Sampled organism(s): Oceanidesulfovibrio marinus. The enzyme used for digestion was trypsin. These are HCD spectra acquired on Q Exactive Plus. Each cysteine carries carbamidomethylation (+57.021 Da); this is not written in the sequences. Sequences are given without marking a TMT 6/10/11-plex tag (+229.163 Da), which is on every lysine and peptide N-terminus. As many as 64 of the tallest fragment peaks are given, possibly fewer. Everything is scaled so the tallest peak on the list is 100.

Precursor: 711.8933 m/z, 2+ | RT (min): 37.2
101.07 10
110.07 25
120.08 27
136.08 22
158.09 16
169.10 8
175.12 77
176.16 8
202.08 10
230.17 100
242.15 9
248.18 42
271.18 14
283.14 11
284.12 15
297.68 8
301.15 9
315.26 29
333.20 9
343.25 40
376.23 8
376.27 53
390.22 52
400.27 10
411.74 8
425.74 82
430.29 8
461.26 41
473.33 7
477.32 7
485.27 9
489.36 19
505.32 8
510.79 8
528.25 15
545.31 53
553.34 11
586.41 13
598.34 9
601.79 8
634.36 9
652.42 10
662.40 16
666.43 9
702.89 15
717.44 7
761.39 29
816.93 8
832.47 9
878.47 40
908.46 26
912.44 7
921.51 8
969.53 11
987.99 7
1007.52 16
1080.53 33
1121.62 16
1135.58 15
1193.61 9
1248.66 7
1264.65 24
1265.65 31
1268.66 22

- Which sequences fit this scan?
  ISDSEFVQLR - 0.99

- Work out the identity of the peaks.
  immonium Q	101.07
immonium F	120.08
y1-NH3	158.09
y1	175.12
tag ion	230.17
y2-NH3	271.18
a1	315.26
b1	343.25
b2	430.29
b3	545.31
y5	662.40
p-H2O²⁺	702.89
b5	761.39
y7	878.47
b6	908.46
b7	1007.52
y9	1080.53
b8	1135.58
b9	1248.66

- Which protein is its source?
  protein-glutamate O-methyltransferase (DQK91_12875, A0A6P1ZFV8), residues 17 to 26.

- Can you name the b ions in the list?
  b1, b2, b3, b5, b6, b7, b8 and b9.

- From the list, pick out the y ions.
  y1, y5, y7 and y9.

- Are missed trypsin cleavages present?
  Count: 0.